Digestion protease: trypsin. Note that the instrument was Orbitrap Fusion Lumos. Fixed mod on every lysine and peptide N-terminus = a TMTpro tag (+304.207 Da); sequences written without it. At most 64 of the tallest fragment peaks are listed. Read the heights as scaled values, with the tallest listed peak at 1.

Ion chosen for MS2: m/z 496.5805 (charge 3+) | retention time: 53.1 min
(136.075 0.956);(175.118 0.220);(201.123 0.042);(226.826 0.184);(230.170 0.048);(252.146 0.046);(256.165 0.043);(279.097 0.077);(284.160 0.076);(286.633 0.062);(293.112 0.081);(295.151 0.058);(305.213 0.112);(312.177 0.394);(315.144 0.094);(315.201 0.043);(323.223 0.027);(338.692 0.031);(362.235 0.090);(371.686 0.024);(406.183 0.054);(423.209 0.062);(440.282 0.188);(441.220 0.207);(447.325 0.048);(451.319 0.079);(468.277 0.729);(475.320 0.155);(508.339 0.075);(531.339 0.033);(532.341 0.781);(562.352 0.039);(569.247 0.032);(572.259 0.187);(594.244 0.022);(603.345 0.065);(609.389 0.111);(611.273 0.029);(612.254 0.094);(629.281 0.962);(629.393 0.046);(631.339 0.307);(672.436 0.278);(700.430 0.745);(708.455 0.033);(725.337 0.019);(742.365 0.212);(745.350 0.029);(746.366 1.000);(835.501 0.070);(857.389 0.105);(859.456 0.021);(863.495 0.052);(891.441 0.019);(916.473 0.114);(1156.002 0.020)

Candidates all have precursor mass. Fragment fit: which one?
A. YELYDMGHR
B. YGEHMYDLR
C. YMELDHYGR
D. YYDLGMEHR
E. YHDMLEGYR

Select D (YYDLGMEHR).

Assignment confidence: 0.99
What each peak is:
175.118	y1
312.177	y2
441.220	y3
572.259	y4
286.633	y4²⁺
629.281	y5
315.144	y5²⁺
742.365	y6
371.686	y6²⁺
857.389	y7
468.277	b1
631.339	b2
746.366	b3
859.456	b4
916.473	b5
295.151	y2-NH3
423.209	y3-H2O
611.273	y5-H2O
612.254	y5-NH3
725.337	y6-NH3
440.282	a1
603.345	a2
279.097	internal-YD
136.075	immonium Y
305.213	tag ion